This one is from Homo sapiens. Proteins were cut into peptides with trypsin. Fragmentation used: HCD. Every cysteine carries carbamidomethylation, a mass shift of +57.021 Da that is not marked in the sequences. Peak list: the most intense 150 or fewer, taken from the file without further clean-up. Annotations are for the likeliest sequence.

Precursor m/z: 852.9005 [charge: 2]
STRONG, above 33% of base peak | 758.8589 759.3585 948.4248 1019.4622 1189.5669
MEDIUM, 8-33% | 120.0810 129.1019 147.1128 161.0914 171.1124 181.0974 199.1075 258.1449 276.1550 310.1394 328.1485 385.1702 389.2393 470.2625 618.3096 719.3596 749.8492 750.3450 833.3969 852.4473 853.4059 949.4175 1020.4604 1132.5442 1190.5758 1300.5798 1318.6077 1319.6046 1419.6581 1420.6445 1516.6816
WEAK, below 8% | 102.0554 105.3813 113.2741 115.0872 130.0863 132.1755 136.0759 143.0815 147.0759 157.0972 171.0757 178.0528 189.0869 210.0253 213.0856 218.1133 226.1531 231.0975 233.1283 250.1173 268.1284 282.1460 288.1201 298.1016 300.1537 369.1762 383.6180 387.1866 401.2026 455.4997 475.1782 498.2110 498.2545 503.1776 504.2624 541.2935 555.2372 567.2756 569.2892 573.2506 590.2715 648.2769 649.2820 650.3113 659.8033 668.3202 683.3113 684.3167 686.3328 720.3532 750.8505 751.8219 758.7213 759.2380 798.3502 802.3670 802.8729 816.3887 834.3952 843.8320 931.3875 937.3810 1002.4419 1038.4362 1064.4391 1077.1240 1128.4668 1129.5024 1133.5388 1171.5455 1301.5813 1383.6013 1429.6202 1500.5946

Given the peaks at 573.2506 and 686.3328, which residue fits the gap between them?
Difference 113.0822, in line with leucine or isoleucine (L/I) (residue mass 113.0841).

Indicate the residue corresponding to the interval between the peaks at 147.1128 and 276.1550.
Measured gap 129.0422 versus residue mass 129.0426: a match to glutamate (E).

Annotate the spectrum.
| m/z | ion |
|---|---|
| 147.1128 | y1 |
| 276.1550 | y2 |
| 389.2393 | y3 |
| 504.2624 | y4 |
| 618.3096 | y5 |
| 719.3596 | y6 |
| 833.3969 | y7 |
| 948.4248 | y8 |
| 1019.4622 | y9 |
| 1132.5442 | y10 |
| 1189.5669 | y11 |
| 1318.6077 | y12 |
| 659.8033 | y12^2 |
| 1419.6581 | y13 |
| 758.8589 | y14^2 |
| 802.3670 | y15^2 |
| 189.0869 | b2 |
| 387.1866 | b4 |
| 573.2506 | b6 |
| 686.3328 | b7 |
| 129.1019 | y1-18 |
| 130.0863 | y1-17 |
| 1002.4419 | y9-17 |
| 1171.5455 | y11-18 |
| 749.8492 | y14-18^2 |
| 171.0757 | b2-18 |
| 268.1284 | b3-18 |
| 369.1762 | b4-18 |
| 555.2372 | b6-18 |
| 668.3202 | b7-18 |
| 161.0914 | a2 |
| 258.1449 | a3 |
| 171.1124 | int. GL |
| 181.0974 | int. PT-18 |
| 199.1075 | int. PT |
| 213.0856 | int. TE-18 |
| 231.0975 | int. TE |
| 282.1460 | int. EGL-18 |
| 288.1201 | int. TEG |
| 300.1537 | int. EGL |
| 310.1394 | int. PTE-18 |
| 328.1485 | int. PTE |
| 385.1702 | int. PTEG |
| 401.2026 | int. TEGL |
| 498.2545 | int. PTEGL |
| 569.2892 | int. PTEGLA |
| 102.0554 | E immonium |
| 750.3450 | y14-18^2 isotope |
| 750.8505 | y14-18^2 2nd isotope |
| 759.3585 | y14^2 isotope |
| 802.8729 | y15^2 isotope |
| 834.3952 | y7 isotope |
| 1020.4604 | y9 isotope |
| 1133.5388 | y10 isotope |
| 1190.5758 | y11 isotope |
| 1319.6046 | y12 isotope |

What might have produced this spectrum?
TSPTEGLADNTNDLEK
Confidence in the match: almost certain
Lower-ranked matches: n/a

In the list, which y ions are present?
y1, y2, y3, y4, y5, y6, y7, y8, y9, y10, y11, y12, y13, y14 and y15.